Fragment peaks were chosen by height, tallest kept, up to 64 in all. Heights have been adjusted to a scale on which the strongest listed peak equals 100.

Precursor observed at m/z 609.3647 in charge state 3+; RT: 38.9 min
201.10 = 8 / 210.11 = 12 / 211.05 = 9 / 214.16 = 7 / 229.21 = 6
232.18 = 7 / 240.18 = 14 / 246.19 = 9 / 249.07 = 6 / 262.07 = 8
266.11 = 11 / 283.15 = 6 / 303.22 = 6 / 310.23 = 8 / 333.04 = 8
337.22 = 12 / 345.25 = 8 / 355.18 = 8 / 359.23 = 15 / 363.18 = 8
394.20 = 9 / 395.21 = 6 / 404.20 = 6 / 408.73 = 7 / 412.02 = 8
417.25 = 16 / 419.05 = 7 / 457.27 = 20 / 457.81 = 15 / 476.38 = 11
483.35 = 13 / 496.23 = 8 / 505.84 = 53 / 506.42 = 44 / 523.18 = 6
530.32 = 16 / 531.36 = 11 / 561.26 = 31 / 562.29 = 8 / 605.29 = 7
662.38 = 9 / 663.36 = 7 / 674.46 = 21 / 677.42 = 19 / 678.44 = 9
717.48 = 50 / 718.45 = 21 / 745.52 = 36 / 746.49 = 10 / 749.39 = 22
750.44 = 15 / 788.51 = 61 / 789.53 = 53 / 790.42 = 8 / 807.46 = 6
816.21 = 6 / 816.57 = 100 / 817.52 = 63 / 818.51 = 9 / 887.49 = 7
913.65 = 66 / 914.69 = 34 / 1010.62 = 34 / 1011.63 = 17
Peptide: [+43.0058]-GLLRPHVPPAAITTLAR
Match confidence: fairly confident
Other possibilities: nothing close
Modifications: carbamylation on the N-terminus | Monoisotopic mass: 1825.0686 Da | Bond coverage: 7 of 16 | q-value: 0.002 | Measured neutral mass: 1825.072 Da | Order not fixed by the main ion series: G1-L2, L3-R4, P5-H6, V7-A10, T13-L15, A16-R17
Peak identities:
246.19 y2 +AR
561.26 y5 +TTL
674.46 y6 +I
745.52 y7 +A
214.16 b2 +[+43.0058]-GL
483.35 b4 +LR
717.48 b6 +PH
229.21 y2-NH3
788.51 a7
359.23 y3 or b6 2+
457.27 y9 2+ or b8 2+
505.84 y10 2+ or b9 2+
816.57 y8 or b7
913.65 y9 or b8
1010.62 y10 or b9
562.29 y5 M+1
718.45 b6 M+1
746.49 y7 M+1

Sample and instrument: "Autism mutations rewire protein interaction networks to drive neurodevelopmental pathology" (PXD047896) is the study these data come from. Sample origin: Homo sapiens. Experimental condition: method: Orbitrap Fusion Lumos, label-free. Proteins were cut into peptides with trypsin. Fragmentation used: HCD. MS2 resolution: low (0.5 m/z tolerance).